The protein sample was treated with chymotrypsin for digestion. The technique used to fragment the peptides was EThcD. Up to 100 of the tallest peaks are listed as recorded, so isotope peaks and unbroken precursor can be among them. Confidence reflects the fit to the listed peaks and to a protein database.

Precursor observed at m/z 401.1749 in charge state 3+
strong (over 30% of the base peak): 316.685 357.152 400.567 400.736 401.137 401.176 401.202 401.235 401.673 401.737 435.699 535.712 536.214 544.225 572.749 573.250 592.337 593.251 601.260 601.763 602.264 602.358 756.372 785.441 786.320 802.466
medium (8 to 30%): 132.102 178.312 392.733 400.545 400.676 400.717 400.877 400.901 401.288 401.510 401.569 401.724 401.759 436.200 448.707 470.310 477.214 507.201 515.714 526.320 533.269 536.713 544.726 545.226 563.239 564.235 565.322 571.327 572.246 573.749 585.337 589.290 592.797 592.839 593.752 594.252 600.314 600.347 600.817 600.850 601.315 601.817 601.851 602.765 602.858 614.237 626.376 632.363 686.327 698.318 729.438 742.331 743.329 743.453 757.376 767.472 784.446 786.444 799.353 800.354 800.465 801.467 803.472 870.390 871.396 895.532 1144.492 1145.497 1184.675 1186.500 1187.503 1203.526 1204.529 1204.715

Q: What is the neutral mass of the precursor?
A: From (m/z − 1.00728) × 3 we get 1200.503 Da.

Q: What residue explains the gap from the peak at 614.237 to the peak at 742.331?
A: The spacing of 128.094 matches lysine (K), whose residue mass is 128.095.

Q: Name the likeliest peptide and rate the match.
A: SDHC(+57.02)PKGAC(+57.02)GL
Estimated confidence: secure

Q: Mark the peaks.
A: y1 = 132.102 | y5 = 477.214 | b9^2 = 507.201 | b10^2 = 535.712 | c3 = 357.152 | c5 = 614.237 | c6 = 742.331 | c7 = 799.353 | c8 = 870.390 | c8^2 = 435.699 | c9^2 = 515.714 | c10^2 = 544.225 | prec^3 = 401.176 | prec^2 = 601.260 | c8^2 isotope = 436.200 | b10^2 isotope = 536.214 | b10^2 2nd isotope = 536.713 | c10^2 isotope = 544.726 | c10^2 2nd isotope = 545.226 | c6 isotope = 743.329 | c7 isotope = 800.354 | c8 isotope = 871.396

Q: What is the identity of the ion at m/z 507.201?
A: The annotation at m/z 507.201 is b9^2, which stands for the first 9 residues (SDHCPKGAC), charge 2+.

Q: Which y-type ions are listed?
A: y1 and y5.

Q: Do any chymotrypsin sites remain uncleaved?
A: No site was missed.